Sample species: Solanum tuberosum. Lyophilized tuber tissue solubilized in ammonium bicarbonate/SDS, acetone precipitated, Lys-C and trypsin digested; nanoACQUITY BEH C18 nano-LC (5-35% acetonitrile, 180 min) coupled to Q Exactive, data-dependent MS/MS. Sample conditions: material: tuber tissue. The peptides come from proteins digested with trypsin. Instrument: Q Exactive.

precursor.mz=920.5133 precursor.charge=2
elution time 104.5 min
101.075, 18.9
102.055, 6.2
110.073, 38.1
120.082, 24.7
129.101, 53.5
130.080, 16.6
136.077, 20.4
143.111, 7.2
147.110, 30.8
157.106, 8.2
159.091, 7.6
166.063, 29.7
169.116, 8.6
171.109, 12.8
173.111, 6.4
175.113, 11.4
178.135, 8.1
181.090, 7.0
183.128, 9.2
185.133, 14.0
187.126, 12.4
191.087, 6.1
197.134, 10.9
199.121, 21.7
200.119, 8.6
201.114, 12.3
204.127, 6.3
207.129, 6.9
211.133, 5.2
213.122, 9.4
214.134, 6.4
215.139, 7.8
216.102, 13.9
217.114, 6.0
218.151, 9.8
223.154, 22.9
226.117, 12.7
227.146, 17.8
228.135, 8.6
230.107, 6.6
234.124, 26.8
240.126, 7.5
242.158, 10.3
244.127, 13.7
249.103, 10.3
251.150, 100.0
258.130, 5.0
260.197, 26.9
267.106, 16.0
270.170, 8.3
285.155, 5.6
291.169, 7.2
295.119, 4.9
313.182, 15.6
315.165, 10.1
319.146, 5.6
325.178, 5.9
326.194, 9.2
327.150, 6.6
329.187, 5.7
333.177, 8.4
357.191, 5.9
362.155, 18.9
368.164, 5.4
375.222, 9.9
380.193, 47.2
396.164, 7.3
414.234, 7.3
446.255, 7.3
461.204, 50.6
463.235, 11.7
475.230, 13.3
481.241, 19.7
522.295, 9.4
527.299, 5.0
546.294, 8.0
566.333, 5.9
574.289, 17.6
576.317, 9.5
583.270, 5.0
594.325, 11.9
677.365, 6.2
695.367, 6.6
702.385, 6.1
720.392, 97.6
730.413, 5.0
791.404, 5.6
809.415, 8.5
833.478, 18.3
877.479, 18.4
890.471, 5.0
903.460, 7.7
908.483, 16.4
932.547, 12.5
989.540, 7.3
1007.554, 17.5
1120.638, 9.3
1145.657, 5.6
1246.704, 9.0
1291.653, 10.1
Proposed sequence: LHETLTNVVIPTFDIK 99%
Modifications: none
Formula: C85H138N20O25
Error: -1.2 ppm
Share of listed intensity explained: 51%
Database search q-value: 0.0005
Observed mass: 1839.012 Da
Order taken from the database: L1-H2, P11-T12, I15-K16
Identified fragments: 260.197 is y2, 375.222 is y3, 522.295 is y4, 720.392 is y6, 833.478 is y7, 932.547 is y8, 1145.657 is y10, 1246.704 is y11, 251.150 is b2, 380.193 is b3, 481.241 is b4, 594.325 is b5, 695.367 is b6, 809.415 is b7, 908.483 is b8, 1007.554 is b9, 1120.638 is b10, 129.101 is y1-H2O, 702.385 is y6-H2O, 463.235 is b4-H2O, 576.317 is b5-H2O, 677.365 is b6-H2O, 791.404 is b7-H2O, 890.471 is b8-H2O, 989.540 is b9-H2O, 223.154 is a2, 566.333 is a5, 215.139 is internal TL, 315.165 is internal TNV, 414.234 is internal TNVV, 461.204 is internal PTFD, 574.289 is internal PTFDI, 102.055 is immonium E, 110.073 is immonium H, 120.082 is immonium F